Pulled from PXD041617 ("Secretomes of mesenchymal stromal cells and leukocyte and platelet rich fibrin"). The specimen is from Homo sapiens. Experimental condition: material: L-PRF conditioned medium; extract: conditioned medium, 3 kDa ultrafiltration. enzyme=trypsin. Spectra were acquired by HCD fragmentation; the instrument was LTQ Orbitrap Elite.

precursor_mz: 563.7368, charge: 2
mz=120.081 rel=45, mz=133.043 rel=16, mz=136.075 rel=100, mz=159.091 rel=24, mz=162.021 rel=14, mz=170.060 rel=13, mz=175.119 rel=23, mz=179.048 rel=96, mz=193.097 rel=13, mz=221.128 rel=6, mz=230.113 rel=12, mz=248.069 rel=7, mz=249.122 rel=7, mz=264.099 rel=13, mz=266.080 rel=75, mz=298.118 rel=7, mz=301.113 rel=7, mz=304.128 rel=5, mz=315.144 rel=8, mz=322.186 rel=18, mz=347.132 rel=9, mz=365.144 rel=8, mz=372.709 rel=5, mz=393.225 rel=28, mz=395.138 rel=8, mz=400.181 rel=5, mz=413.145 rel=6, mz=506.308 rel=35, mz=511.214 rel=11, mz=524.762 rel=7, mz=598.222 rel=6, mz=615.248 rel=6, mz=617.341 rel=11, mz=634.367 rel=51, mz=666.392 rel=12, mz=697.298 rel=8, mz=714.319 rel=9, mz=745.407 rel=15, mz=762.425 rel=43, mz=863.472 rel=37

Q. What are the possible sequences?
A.
1. WQEGNVFSC[Carbamidomethyl] - almost certain, 99%

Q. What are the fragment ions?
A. imm(F) = 120.081 | imm(C(cam)) = 133.043 | imm(W) = 159.091 | y1 = 179.048 | y2-H2O = 248.069 | y2 = 266.080 | b2-NH3 = 298.118 | int. EGN = 301.113 | b2 = 315.144 | y3-H2O = 395.138 | int. EGNV = 400.181 | y3 = 413.145 | b5-NH3 = 598.222 | b5 = 615.248 | b6-NH3 = 697.298 | b6 = 714.319

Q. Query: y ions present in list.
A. y1, y2 and y3.

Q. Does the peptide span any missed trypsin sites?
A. None.

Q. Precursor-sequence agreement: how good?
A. m/z (calc) = 563.7347; error = +3.6 ppm.

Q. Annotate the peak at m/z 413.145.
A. m/z 413.145, ion y3, the last 3 residues (FSC), charge 1+.